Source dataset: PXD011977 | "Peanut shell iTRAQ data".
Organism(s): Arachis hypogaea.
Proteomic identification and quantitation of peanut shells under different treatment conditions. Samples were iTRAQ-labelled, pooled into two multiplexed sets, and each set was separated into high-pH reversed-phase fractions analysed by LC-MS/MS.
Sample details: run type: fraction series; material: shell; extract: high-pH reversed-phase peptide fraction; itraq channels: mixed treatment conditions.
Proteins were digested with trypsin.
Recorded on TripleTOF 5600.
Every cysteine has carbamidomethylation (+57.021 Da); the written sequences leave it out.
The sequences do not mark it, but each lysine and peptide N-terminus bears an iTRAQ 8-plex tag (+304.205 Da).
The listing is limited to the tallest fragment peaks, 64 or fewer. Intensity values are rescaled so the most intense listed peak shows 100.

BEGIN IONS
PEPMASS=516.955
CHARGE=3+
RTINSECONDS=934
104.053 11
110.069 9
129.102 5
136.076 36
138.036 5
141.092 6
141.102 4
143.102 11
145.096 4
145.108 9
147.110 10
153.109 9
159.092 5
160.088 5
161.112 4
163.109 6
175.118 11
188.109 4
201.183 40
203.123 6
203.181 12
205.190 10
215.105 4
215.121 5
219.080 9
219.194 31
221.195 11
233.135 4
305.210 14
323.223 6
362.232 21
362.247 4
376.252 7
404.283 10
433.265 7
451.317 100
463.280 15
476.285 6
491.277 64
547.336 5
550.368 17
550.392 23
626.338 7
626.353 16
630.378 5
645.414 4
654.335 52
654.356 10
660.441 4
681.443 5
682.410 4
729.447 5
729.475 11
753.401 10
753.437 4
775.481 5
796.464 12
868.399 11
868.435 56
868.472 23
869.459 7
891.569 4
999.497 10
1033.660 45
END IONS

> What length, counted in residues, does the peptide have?
8 residues.

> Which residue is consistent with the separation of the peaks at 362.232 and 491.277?
The distance between the peaks is 129.045, which fits the residue mass of glutamate (E), 129.043.

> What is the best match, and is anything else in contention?
GEYVDMVK
ID confidence: high

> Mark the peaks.
451.32 y1+ +K | 550.39 y2+ +V | 796.46 y4+ +DM | 362.23 b1+ +G | 491.28 b2+ +E | 654.34 b3+ +Y | 753.40 b4+ +V | 868.44 b5+ +D | 463.28 a2+ | 626.34 a3+ | 215.11 internal VD | 104.05 immonium M | 136.08 immonium Y | 305.21 intact tag

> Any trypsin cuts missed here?
Count: 0.

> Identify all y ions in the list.
y1, y2 and y4.

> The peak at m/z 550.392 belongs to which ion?
Ion: y2+. m/z: 550.392. Corresponds to the last 2 residues (VK), charge 1+.

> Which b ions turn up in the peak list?
b1, b2, b3, b4 and b5.